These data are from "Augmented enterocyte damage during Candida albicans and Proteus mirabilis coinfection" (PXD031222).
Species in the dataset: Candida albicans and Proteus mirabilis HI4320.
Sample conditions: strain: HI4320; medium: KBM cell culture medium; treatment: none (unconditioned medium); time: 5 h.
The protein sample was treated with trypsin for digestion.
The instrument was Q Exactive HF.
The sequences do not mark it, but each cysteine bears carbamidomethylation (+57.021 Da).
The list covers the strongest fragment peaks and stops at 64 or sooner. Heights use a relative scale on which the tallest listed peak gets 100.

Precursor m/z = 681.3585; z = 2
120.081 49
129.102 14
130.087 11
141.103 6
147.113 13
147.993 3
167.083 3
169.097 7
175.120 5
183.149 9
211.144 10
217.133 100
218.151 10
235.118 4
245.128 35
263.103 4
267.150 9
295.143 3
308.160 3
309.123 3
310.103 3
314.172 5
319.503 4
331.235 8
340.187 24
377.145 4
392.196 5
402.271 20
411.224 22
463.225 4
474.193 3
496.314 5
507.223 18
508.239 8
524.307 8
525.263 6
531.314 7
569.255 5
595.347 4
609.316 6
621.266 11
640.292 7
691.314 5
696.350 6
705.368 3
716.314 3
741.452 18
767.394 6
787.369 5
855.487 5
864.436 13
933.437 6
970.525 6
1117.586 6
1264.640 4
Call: PFFDNPLEALAK, probability 99%
Modifications: none
Theoretical neutral mass: 1360.7027 Da
Share of listed intensity explained: 77%
Bonds covered: 10 of 11
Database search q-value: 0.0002
From protein: LPS-assembly lipoprotein LptE (rlpB, B4EV13)
Order not fixed by the main ion series: P6-L7
Labelled peaks:
120.081 49 imm F
129.102 14 y(1)-H2O
130.087 11 y(1)-NH3
141.103 6 none
147.113 13 y(1)
147.993 3 none
167.083 3 none
169.097 7 none
175.120 5 none
183.149 9 internal PL-CO
211.144 10 internal PL
217.133 100 a(2)
218.151 10 y(2)
235.118 4 none
245.128 35 b(2)
263.103 4 internal FD
267.150 9 internal FF-CO
295.143 3 internal FF
308.160 3 none
309.123 3 none
310.103 3 none
314.172 5 internal LEA
319.503 4 none
331.235 8 y(3)
340.187 24 internal PLE
377.145 4 internal FDN
392.196 5 b(3)
402.271 20 y(4)
411.224 22 internal PLEA
463.225 4 none
474.193 3 none
496.314 5 none
507.223 18 b(4)
508.239 8 none
524.307 8 internal PLEAL
525.263 6 none
531.314 7 y(5)
569.255 5 none
595.347 4 internal PLEALA
609.316 6 none
621.266 11 b(5)
640.292 7 none
691.314 5 none
696.350 6 none
705.368 3 none
716.314 3 none
741.452 18 y(7)
767.394 6 none
787.369 5 none
855.487 5 y(8)
864.436 13 none
933.437 6 none
970.525 6 y(9)
1117.586 6 y(10)
1264.640 4 y(11)